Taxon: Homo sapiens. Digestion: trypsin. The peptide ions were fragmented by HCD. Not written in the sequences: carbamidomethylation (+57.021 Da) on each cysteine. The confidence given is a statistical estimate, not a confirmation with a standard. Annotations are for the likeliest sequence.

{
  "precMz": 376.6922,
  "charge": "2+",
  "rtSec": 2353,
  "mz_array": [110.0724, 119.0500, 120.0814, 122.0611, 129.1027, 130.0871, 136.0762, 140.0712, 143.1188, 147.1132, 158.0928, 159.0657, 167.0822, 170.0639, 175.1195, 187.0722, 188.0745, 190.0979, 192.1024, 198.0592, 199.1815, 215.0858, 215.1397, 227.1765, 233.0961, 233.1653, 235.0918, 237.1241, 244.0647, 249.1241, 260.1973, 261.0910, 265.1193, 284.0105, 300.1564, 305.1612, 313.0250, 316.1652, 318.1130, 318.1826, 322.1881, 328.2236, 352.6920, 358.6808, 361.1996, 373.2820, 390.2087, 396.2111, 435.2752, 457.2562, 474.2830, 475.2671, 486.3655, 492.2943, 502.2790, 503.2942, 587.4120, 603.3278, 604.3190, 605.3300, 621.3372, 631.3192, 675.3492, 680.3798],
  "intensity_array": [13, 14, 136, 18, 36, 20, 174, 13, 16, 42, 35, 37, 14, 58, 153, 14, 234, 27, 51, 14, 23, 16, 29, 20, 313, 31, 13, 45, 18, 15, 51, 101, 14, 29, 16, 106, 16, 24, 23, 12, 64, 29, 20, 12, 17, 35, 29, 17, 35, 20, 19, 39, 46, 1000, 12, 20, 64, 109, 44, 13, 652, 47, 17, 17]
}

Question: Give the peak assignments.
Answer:
m/z 175.1195: y1 +R
m/z 322.1881: y2 +F
m/z 435.2752: y3 +L
m/z 492.2943: y4 +G
m/z 621.3372: y5 +E
m/z 261.0910: b2 +ME
m/z 318.1130: b3 +G
m/z 158.0928: y1-NH3
m/z 305.1612: y2-NH3
m/z 474.2830: y4-H2O
m/z 475.2671: y4-NH3
m/z 603.3278: y5-H2O
m/z 233.0961: a2
m/z 187.0722: internal EG
m/z 300.1564: internal EGL
m/z 318.1826: internal GLF
m/z 120.0814: imm F

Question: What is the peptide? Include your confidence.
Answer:
1. MEGLFR [confident]

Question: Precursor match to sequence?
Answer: Theoretical m/z 376.6916; mass error +1.5 ppm.

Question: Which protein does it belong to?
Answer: Probable fibrosin-1 (FBRS, Q9HAH7), residues 9 to 14.